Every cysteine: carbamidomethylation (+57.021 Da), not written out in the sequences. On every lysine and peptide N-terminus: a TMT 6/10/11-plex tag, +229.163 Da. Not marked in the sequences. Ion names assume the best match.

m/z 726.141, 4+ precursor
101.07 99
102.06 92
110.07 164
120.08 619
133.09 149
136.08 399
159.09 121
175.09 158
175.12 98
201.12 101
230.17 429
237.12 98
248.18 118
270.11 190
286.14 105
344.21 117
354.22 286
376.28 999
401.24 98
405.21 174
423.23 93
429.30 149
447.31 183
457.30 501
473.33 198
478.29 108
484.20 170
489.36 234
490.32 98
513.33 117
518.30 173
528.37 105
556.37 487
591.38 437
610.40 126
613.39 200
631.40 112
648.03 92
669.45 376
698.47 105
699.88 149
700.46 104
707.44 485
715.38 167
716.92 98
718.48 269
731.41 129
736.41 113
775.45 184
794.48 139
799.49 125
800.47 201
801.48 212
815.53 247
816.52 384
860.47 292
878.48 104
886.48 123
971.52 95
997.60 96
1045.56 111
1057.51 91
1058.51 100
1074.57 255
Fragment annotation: 102.06 = immonium E | 110.07 = immonium H | 120.08 = immonium F | 136.08 = immonium Y | 230.17 = tag ion | 270.11 = PGD internal | 286.14 = LDG internal | 354.22 = y_4²⁺ | 376.28 = y_1 | 478.29 = b_2 | 484.20 = PGDVD internal | 513.33 = y_2 | 591.38 = b_3 | 610.40 = y_3 | 707.44 = y_4 | 715.38 = y_10²⁺ | 794.48 = y_5 | 860.47 = b_6 | 1074.57 = b_8
Sequence: FTLPGDVDLDGITYEELSPPHK (90%)
Chemical formula: C127[13C]8H207N27[15N]2O41
Calculated mass: 2900.5213 Da
Protein match: NBAS subunit of NRZ tethering complex (Nbas, F1M0U5)
Position in protein: 661-682
Precursor neutral mass: 2900.535 Da

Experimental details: Sample origin: Rattus norvegicus. The sample was digested using trypsin. Data were collected with HCD fragmentation on Q Exactive HF.